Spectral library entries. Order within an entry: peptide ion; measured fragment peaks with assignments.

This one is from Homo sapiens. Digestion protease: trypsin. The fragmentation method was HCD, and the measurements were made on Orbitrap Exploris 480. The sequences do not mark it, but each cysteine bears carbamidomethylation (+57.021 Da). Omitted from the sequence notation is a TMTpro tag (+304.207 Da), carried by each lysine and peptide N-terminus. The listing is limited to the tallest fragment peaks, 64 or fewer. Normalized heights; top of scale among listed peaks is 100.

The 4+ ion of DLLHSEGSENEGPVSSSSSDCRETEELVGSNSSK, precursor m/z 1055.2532
110.071(55) immonium H
230.170(15)
305.215(11) tag ion
361.116(11)
392.238(27) b(4) 2+
420.242(31) b(1)
426.749(10) b(5)-H2O 2+
435.754(23) b(5) 2+
451.320(32) y(1)
491.270(15) b(6)-H2O 2+
500.276(17) b(6) 2+
528.786(24) b(7) 2+
533.326(36) b(2)
538.352(37) y(2)
558.305(9)
563.297(22) b(8)-H2O 2+
572.302(15) b(8) 2+
625.385(28) y(3)
627.818(18) b(9)-H2O 2+
633.371(14)
636.823(25) b(9) 2+
646.410(100) b(3)
676.888(19)
693.845(32) b(10) 2+
703.401(13)
712.406(32)
739.425(19) y(4)
744.369(10)
747.924(62)
755.474(15)
758.367(39) b(11) 2+
778.370(16) b(12)-NH3 2+
783.453(74)
783.944(19)
784.472(15)
786.876(32) b(12) 2+
817.955(11)
826.465(14) y(5)
835.402(10) b(13) 2+
849.461(16)
863.458(26)
870.504(13) b(5)
870.941(9)
882.475(21)
883.481(66) y(6)
927.979(67)
950.475(23) y(14) 2+
963.498(53)
982.548(19) y(7)
999.549(12) b(6)
1042.135(10)
1139.038(10)
1182.054(11) y(19) 2+
1182.554(23) y(19) 2+ isotope
1225.562(20) y(20) 2+
1226.070(44) y(20) 2+ isotope
1323.629(13) y(22) 2+
1324.129(32) y(22) 2+ isotope
1343.628(9) y(23)-NH3 2+
1352.141(17) y(23) 2+
1352.629(37)
1474.178(10)
1494.840(12)
1565.887(10)
How sure: near certain